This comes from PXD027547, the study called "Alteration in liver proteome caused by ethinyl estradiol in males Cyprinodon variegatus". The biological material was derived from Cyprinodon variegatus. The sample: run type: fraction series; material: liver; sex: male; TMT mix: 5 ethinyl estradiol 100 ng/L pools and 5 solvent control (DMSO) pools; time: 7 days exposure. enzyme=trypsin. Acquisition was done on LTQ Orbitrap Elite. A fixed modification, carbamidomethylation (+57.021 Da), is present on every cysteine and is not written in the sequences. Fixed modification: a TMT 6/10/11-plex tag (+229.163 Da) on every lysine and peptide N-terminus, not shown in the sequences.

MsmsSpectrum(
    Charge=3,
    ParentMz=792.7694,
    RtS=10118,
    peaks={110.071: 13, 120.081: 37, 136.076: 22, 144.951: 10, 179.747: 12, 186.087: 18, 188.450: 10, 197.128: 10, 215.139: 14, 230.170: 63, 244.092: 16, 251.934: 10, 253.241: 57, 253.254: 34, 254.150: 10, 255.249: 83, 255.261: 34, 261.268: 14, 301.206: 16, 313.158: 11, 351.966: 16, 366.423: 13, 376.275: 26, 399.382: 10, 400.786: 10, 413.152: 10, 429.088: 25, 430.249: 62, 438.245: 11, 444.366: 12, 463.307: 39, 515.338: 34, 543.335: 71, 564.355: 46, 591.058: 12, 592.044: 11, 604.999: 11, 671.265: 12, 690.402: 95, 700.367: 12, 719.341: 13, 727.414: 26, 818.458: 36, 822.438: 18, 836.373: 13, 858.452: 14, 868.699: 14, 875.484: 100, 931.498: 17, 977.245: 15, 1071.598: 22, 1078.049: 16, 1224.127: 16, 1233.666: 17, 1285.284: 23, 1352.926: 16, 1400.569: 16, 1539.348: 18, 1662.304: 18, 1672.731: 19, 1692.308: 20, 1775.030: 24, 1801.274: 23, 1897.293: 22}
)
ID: AEIFQGLTLDQGFYTSK (prob. 99%)
Mods: only the fixed ones; Calculated monoisotopic mass: 2375.2779 Da; Cleavages seen: 11 of 16; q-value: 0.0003; Protein: Dihydropyrimidine dehydrogenase [NADP(+)] (A0A3Q2ED11); Stretches of unproven order: L7-Q11, G12-F13
Assigned peaks:
875.484 b6
690.402 b4
543.335 b3
230.170 cleaved tag
430.249 b2
564.355 y3
463.307 y2
120.081 imm(F)
818.458 b5
515.338 a3
727.414 y4
376.275 y1
1071.598 b8-H2O
136.076 imm(Y)
186.087 internal QG
931.498 y6
244.092 internal DQ
301.206 b1
215.139 internal LT
858.452 b6-NH3
197.128 internal LT-H2O